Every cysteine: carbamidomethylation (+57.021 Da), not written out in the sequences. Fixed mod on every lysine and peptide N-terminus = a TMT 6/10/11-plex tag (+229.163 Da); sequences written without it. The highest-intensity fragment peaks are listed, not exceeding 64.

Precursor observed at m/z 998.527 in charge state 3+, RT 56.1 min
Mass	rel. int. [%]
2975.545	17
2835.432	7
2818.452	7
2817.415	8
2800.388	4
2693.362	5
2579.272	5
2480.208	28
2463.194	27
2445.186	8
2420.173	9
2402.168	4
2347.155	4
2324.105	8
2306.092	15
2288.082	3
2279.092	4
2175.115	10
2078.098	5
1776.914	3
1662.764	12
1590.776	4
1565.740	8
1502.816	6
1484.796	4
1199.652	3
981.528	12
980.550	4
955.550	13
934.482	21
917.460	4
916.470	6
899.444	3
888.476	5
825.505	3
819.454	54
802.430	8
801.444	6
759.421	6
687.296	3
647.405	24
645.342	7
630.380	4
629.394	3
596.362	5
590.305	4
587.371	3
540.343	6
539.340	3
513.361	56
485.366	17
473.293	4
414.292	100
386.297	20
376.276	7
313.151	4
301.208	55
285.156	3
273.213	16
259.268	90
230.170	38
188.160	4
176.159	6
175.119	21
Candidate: ALVPSGASTGEYEAVELRDGDKDR
Assignment confidence: 90%
Chemical formula: C122[13C]8H211N33[15N]2O45; Theoretical neutral mass: 2992.5507 Da; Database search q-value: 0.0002; Source protein: Enolase (eno, P37869); Location: 35-58; Taxon: Bacillus subtilis; Measured neutral mass: 2992.559 Da; Order not shown by the fragments: P4-A7, S8-E11, Y12-E13, A14-R18, G20-D21, K22-D23
What each peak is:
175.119  y1
230.170  tag ion
273.213  a1
301.208  b1
313.151  int(PSGA)
386.297  a2
414.292  b2
473.293  int(DK)
485.366  a3
513.361  b3
629.394  y3-H2O
630.380  y3-NH3
645.342  int(DGDK)
647.405  y3
801.444  y5-H2O
802.430  y5-NH3
819.454  y5
825.505  b7
916.470  y6-H2O
917.460  y6-NH3
934.482  y6
1199.652  b11
1484.796  y11-H2O
1502.816  y11
1776.914  y13-H2O
2175.115  b19
2347.155  b21
2463.194  y21-H2O
2693.362  y23

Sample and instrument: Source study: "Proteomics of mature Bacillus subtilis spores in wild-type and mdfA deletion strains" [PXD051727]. Species of origin: Bacillus subtilis PY79. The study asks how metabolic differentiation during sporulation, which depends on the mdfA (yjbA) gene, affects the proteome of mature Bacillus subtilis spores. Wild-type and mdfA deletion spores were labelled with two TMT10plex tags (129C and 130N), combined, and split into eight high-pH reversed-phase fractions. Proteins were proteolysed with trypsin. MS used: Orbitrap Fusion.